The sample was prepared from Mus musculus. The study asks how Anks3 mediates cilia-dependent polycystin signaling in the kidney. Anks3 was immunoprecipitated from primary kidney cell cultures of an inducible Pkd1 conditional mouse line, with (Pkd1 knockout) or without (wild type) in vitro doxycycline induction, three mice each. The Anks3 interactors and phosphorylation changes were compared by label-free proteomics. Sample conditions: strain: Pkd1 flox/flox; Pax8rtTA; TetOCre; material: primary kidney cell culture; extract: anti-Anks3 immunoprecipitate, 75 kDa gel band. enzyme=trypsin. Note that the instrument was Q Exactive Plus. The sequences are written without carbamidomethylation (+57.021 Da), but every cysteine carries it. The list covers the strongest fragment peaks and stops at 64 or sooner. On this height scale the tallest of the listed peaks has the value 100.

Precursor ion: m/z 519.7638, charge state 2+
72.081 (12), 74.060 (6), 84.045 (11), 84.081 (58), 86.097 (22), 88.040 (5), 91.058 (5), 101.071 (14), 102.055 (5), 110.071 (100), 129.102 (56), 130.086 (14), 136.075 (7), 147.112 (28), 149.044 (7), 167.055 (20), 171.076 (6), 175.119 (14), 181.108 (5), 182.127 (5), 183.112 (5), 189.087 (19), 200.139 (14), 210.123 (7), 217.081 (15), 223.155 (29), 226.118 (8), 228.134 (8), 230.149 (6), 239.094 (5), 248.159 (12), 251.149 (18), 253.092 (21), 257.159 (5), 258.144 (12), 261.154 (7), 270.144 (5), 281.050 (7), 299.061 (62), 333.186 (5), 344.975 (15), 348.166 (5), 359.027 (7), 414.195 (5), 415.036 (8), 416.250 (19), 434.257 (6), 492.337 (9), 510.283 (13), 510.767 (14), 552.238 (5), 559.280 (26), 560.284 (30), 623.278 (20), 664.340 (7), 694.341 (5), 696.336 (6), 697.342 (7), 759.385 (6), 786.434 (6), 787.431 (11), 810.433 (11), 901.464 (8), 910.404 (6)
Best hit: HDLDAAPATK
Confidence: 0.99
Mods: none
Monoisotopic mass: 1037.5142 Da
Intensity explained: 43%
Bond coverage: 6 of 9
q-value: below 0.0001
Neutral mass: 1037.513 Da
Order not fixed by the main ion series: L3-A5, P7-A8
Explained peaks:
  147.112 y1+
  248.159 y2+
  416.250 y4+
  786.434 y8+
  901.464 y9+
  253.092 b2+
  552.238 b5+
  623.278 b6+
  129.102 y1-H2O+
  130.086 y1-NH3+
  230.149 y2-H2O+
  348.166 b3-H2O+
  270.144 int(PAT)
  74.060 Imm-T
  84.081 Imm-K-NH3
  86.097 Imm-L/I
  88.040 Imm-D
  110.071 Imm-H